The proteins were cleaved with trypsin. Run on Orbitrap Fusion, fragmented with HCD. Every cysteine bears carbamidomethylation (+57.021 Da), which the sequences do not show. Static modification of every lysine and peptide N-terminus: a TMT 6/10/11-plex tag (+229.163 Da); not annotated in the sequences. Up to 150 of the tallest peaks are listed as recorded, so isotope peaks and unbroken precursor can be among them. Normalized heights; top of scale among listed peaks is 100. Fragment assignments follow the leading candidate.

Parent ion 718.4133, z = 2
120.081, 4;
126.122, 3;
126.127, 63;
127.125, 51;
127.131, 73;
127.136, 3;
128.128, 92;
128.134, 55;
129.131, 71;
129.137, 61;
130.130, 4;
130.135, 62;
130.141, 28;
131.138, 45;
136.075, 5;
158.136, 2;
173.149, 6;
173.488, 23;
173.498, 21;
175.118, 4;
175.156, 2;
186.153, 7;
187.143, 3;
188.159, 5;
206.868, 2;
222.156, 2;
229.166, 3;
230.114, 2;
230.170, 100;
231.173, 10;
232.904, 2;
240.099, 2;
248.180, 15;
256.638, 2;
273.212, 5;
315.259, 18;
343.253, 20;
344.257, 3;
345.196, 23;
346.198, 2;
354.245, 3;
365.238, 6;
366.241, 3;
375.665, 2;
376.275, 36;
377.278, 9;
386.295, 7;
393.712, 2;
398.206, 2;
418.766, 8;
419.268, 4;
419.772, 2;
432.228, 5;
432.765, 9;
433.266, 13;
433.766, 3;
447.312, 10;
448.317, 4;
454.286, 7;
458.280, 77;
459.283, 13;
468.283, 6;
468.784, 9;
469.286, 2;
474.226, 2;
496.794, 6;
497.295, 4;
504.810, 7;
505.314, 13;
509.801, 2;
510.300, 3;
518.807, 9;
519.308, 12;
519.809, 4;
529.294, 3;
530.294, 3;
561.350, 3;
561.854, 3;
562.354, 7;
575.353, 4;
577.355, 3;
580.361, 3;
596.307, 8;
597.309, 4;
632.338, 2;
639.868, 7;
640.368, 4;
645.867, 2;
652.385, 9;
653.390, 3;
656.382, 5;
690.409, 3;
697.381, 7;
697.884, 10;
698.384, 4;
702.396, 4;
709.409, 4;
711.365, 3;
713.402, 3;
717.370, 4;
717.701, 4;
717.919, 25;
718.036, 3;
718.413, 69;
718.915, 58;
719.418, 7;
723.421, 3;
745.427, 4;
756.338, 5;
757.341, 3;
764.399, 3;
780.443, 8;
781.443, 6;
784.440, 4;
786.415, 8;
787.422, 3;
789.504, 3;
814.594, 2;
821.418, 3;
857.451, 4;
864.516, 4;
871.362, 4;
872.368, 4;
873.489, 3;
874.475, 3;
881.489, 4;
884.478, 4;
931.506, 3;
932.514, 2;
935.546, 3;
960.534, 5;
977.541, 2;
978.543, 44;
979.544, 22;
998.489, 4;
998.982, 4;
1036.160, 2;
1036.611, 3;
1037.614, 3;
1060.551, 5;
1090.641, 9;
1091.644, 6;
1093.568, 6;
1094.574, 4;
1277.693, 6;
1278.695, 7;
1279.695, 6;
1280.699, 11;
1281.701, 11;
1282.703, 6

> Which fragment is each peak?
376.275 y1; 505.314 y2; 652.385 y3; 723.421 y4; 780.443 y5; 881.489 y6; 978.543 y7; 1093.568 y8; 343.253 b1; 458.280 b2; 656.382 b4; 713.402 b5; 784.440 b6; 931.506 b7; 1060.551 b8; 960.534 y7-H2O; 315.259 a1; 709.409 prec-H2O++; 718.413 prec++; 230.114 int TGA; 120.081 F immonium; 230.170 intact tag; 126.122 tag reporter; 126.127 tag reporter; 127.125 tag reporter; 127.131 tag reporter; 127.136 tag reporter; 128.128 tag reporter; 128.134 tag reporter; 129.131 tag reporter; 129.137 tag reporter; 130.130 tag reporter; 130.135 tag reporter; 130.141 tag reporter; 131.138 tag reporter; 231.173 intact tag isotope; 344.257 b1 isotope; 377.278 y1 isotope; 459.283 b2 isotope; 653.390 y3 isotope; 718.915 prec++ isotope; 719.418 prec++ 2nd isotope; 781.443 y5 isotope; 932.514 b7 isotope; 979.544 y7 isotope; 1094.574 y8 isotope

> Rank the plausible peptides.
  LDPTGAFEK (confident)

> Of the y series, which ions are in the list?
y1, y2, y3, y4, y5, y6, y7 and y8.

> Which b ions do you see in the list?
b1, b2, b4, b5, b6, b7 and b8.

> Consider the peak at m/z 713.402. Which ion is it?
Ion: b5. m/z: 713.402. Corresponds to the first 5 residues (LDPTG), charge 1+.